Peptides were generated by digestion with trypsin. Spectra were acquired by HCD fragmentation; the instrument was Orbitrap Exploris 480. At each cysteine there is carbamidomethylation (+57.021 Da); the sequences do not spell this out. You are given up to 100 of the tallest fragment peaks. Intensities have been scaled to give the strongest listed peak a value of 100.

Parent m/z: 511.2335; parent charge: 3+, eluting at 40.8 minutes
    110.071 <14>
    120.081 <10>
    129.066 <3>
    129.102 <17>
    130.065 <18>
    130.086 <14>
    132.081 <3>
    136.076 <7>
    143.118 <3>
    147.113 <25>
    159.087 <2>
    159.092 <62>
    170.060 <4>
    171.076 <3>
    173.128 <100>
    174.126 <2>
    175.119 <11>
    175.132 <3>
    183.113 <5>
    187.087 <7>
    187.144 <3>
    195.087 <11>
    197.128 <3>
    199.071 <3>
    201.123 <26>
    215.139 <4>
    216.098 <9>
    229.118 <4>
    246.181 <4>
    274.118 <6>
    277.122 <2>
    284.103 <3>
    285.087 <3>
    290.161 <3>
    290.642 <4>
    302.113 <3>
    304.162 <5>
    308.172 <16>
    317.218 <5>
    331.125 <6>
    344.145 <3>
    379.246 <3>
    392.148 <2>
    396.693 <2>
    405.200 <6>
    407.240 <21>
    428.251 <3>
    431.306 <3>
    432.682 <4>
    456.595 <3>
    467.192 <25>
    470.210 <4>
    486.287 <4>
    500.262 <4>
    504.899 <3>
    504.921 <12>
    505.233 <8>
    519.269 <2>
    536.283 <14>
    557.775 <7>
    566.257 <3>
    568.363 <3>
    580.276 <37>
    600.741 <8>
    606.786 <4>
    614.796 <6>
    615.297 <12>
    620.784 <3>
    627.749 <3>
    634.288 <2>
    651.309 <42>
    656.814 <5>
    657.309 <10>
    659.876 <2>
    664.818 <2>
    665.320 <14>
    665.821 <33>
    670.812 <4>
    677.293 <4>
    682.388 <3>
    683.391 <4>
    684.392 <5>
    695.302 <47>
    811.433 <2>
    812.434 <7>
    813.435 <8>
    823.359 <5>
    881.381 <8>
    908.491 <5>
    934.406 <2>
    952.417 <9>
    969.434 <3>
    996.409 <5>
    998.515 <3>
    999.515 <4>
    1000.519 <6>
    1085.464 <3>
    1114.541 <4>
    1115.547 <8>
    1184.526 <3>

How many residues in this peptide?
12 residues long.

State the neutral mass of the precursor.
Neutral mass: 1530.679 Da; formula: (m/z − 1.00728) × 3.

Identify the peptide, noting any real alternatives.
HGIVEDWDLM(+31.99)ER
Estimated confidence: highly likely
Alternatives: none

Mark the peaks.
159.092 (Imm-W); 695.302 (y5); 651.309 (b6); 580.276 (y4); 467.192 (y3); 407.240 (b4); 308.172 (b3); 536.283 (b5); 110.071 (Imm-H); 195.087 (b2); 175.119 (y1); 952.417 (b8); 505.233 (prec-H2O+++); 881.381 (y6); 304.162 (y2); 996.409 (y7); 432.682 (y6-NH3++); 677.293 (y5-H2O); 290.642 (y4++); 379.246 (a4); 344.145 (internal VED); 290.161 (b3-H2O); 392.148 (internal DLM(+31.99)); 934.406 (b8-H2O)

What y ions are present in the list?
y1, y2, y3, y4, y5, y6 and y7.

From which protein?
Actin-related protein 3 (ACTR3, P61158), residues 80 to 91.

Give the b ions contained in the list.
b2, b3, b4, b5, b6 and b8.

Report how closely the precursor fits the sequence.
+0.9 ppm, based on a calculated m/z of 511.2330.